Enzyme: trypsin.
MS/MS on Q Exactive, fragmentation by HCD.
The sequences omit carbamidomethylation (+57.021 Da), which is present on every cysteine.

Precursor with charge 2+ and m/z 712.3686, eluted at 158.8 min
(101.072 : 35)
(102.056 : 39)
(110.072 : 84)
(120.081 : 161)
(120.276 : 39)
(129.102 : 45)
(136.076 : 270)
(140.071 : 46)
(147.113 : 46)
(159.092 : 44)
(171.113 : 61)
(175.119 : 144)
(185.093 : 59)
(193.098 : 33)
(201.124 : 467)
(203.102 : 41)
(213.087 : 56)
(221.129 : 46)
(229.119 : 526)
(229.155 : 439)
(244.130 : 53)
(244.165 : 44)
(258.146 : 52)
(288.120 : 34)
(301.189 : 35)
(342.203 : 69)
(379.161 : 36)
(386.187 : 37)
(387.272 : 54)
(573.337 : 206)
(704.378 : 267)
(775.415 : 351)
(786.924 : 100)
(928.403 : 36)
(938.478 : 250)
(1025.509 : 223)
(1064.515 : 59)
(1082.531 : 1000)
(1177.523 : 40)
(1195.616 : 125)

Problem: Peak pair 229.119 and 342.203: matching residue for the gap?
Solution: Gap of 113.084 observed, consistent with residue mass 113.084 for leucine or isoleucine (L/I).

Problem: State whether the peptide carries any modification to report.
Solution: Modifications to report: none.

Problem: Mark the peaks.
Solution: 175.12 -> y1 | 387.27 -> y3 | 573.34 -> y5 | 704.38 -> y6 | 775.42 -> y7 | 938.48 -> y8 | 1025.51 -> y9 | 1082.53 -> y10 | 1195.62 -> y11 | 229.12 -> b2 | 342.20 -> b3 | 1064.52 -> y10-H2O | 201.12 -> a2 | 171.11 -> IG internal | 258.15 -> IGS internal | 379.16 -> GSYA internal | 102.06 -> imm E | 136.08 -> imm Y

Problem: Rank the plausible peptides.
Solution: DLIGSYAMGELVR (confident, 99%)

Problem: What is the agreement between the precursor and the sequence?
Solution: From the calculated m/z, 712.3661, an error of +3.5 ppm follows.

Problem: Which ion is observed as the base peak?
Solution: m/z 1082.531, ion y10, the last 10 residues (GSYAMGELVR), charge 1+.

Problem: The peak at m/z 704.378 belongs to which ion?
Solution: The ion y6 gives the peak at m/z 704.378; it corresponds to the last 6 residues (MGELVR), charge 1+.

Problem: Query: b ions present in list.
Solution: b2 and b3.